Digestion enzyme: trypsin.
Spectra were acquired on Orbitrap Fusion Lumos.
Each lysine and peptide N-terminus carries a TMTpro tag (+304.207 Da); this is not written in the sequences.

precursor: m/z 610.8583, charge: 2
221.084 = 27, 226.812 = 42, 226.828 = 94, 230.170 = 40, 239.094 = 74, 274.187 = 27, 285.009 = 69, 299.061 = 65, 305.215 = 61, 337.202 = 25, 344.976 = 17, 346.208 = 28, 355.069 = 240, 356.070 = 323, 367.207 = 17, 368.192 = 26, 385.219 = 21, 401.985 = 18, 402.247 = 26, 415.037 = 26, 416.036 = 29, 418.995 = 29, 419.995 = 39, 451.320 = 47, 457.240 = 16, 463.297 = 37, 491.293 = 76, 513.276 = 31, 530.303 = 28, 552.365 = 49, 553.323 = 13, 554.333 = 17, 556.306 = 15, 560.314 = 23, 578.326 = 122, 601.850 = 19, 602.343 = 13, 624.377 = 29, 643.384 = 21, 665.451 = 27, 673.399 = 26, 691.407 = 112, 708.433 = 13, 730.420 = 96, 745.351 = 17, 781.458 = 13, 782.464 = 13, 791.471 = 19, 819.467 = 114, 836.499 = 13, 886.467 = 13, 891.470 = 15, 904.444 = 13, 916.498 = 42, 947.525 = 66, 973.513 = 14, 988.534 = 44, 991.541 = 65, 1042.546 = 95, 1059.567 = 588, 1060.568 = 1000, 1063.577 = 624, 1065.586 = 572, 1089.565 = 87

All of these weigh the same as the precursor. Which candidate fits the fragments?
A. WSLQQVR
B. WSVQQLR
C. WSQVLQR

A

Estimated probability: 0.99
Fragment ions: 274.19 is y2 | 305.22 is intact tag | 385.22 is y3-NH3 | 402.25 is y3 | 463.30 is a1 | 491.29 is b1 | 513.28 is y4-NH3 | 530.30 is y4 | 560.31 is b2-H2O | 578.33 is b2 | 601.85 is precursor-H2O^2 | 602.34 is precursor-NH3^2 | 643.38 is y5 | 673.40 is b3-H2O | 691.41 is b3 | 730.42 is y6 | 791.47 is a4 | 819.47 is b4 | 947.53 is b5